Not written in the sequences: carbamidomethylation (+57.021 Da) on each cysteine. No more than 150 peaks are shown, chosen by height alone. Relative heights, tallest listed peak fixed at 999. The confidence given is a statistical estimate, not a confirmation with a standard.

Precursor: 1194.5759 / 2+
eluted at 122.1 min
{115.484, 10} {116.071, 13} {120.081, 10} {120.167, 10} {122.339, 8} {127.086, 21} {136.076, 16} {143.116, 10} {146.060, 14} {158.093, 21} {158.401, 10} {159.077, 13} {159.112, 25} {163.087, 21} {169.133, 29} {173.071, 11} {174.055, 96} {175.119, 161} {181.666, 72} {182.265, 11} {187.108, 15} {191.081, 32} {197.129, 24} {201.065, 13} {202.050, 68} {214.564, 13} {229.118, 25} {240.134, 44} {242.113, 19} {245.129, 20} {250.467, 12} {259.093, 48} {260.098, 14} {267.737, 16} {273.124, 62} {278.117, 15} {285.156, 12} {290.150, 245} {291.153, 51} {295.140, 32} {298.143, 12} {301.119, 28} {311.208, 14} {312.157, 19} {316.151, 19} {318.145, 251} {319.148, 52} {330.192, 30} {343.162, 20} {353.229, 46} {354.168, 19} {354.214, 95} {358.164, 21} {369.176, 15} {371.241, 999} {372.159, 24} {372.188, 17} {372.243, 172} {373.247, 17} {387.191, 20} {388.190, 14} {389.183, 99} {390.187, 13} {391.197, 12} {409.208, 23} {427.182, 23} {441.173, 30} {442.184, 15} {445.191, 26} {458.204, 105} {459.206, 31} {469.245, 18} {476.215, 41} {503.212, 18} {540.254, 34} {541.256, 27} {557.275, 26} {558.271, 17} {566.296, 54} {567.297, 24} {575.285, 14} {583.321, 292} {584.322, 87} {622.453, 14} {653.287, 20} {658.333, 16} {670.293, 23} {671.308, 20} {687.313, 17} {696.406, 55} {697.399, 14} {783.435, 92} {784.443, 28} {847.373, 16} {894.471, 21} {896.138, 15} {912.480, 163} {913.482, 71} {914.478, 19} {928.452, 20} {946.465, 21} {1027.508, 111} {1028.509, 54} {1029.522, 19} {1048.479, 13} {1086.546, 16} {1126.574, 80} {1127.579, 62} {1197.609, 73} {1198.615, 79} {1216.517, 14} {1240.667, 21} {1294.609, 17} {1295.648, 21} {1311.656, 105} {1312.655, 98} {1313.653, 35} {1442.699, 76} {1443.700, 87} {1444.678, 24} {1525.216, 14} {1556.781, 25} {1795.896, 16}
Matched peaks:
175.12	y1 +R
371.24	y3 +PV
583.32	y5 +PD
696.41	y6 +I
783.44	y7 +S
912.48	y8 +E
1027.51	y9 +D
1126.57	y10 +V
1197.61	y11 +A
1311.66	y12 +N
1442.70	y13 +M
318.15	b2 +W[Dioxidation]V
389.18	b3 +A
476.22	b4 +S
575.29	b5 +V
158.09	y1-NH3
353.23	y3-H2O
354.21	y3-NH3
469.25	y4-NH3
566.30	y5-NH3
894.47	y8-H2O
458.20	b4-H2O
557.28	b5-H2O
191.08	a1
290.15	a2
159.08	internal-AS
159.11	internal-SV-CO
169.13	internal-PV-CO
187.11	internal-SV
197.13	internal-PV
229.12	internal-VE
259.09	internal-EE
285.16	internal-NAV
298.14	internal-SVE-H2O
312.16	internal-DPV
316.15	internal-SVE
358.16	internal-VEE
387.19	internal-ASVE
409.21	internal-PDPV
445.19	internal-SVEE
260.10	internal-EE+i
291.15	a2+i
319.15	b2+i
372.24	y3+i
373.25	y3+2i
390.19	b3+i
459.21	b4-H2O+i
567.30	y5-NH3+i
584.32	y5+i
784.44	y7+i
913.48	y8+i
914.48	y8+2i
1028.51	y9+i
1127.58	y10+i
1198.62	y11+i
1312.66	y12+i
1313.65	y12+2i
1443.70	y13+i
Assignment: W[Dioxidation]VASVEELMNAVDESIPDPVR [0.90]
Elemental formula: C103H162N26O37S; Precursor mass error: +2.4 ppm; Explained intensity: 77%; Bond coverage: 15 of 20; Protein match: Elongation factor Tu (tuf, P9WNN1); Species: Mycobacterium tuberculosis; Precursor neutral mass: 2387.137 Da; Residues whose order the peaks leave open: W1-V2, E6-L8, P17-D18, P19-V20

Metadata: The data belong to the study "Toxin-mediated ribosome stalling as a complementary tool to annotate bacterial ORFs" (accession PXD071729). The origin of the sample is Mycobacterium tuberculosis H37Rv. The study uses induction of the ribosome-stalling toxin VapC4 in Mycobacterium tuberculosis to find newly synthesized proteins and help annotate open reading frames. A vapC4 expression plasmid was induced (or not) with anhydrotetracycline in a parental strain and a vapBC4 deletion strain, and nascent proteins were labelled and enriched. Digestion of the proteins employed trypsin. Which instrument? Orbitrap Eclipse.